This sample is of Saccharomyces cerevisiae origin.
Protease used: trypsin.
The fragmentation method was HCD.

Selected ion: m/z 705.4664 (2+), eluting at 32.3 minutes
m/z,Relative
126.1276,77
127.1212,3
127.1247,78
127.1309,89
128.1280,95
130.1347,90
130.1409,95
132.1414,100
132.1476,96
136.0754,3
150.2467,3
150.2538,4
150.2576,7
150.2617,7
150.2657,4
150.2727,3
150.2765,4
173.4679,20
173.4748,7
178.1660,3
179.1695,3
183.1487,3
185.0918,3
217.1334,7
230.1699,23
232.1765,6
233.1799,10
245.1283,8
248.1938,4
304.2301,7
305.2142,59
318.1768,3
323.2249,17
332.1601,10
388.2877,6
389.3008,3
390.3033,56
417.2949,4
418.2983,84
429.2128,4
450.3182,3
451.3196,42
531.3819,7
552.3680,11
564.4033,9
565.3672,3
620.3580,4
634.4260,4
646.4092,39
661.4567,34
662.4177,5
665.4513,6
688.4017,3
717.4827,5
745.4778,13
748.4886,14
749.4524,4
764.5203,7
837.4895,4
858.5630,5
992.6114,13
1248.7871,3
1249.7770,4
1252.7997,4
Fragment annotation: 305.2142 -> whole tag | 390.3033 -> a_1 | 418.2983 -> b_1 | 451.3196 -> y_1 | 531.3819 -> b_2 | 552.3680 -> y_2 | 646.4092 -> b_3 | 665.4513 -> y_3 | 717.4827 -> a_4 | 745.4778 -> b_4 | 764.5203 -> y_4 | 858.5630 -> b_5
Top candidate: (+304.21)-LIDVITK(+304.21) (moderate) or (+304.21)-ILDVLTK(+304.21) (very weak)
I/L variants: identical fragment masses.
Precursor neutral mass: 1408.918 Da